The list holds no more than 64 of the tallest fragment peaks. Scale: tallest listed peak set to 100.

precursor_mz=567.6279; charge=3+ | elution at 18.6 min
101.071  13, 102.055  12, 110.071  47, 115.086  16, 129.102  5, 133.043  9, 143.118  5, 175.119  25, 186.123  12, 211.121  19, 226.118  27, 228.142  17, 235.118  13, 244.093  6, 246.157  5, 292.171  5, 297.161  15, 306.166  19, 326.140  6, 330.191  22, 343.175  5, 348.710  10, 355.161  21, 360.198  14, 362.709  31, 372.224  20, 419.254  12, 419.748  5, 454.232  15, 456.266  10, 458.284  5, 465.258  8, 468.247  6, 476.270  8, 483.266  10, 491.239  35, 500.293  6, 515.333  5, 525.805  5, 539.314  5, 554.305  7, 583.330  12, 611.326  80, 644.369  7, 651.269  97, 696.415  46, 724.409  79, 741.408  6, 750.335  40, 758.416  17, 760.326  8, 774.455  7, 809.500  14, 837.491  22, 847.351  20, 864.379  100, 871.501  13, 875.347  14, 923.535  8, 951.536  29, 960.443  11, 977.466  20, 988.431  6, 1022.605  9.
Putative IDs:
#1 ARPGTQLLNVC[Carbamidomethyl]MNAR [0.99]
Molecular formula: C69H121N25O21S2; Calculated mass: 1699.8610 Da; Bond coverage: 11 of 14; Peptide ends: one end was not made by the enzyme; Stretches of unproven order: A1-R2, P3-T5
Fragment matches:
- y7, 864.379
- y5, 651.269
- b6, 611.326
- b7, 724.409
- a7, 696.415
- y6, 750.335
- y4, 491.239
- b7²⁺, 362.709
- b9, 951.536
- y1, 175.119
- b8, 837.491
- y8, 977.466
- y7-NH3, 847.351
- b2-NH3, 211.121
- b6²⁺, 306.166
- b2, 228.142
- b6-H2O²⁺, 297.161
- y3, 360.198
- a8, 809.500
- immonium Q, 101.071
- a6, 583.330
- b8²⁺, 419.254
- y8-NH3, 960.443
- b5, 483.266
- immonium C(cam), 133.043
- a9, 923.535
- b9²⁺, 476.270
- b5-H2O, 465.258
- y5²⁺, 326.140
- y2, 246.157
- y3-NH3, 343.175
- b10²⁺, 525.805

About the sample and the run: Digestion: trypsin. The instrument in this experiment was Orbitrap Exploris 480.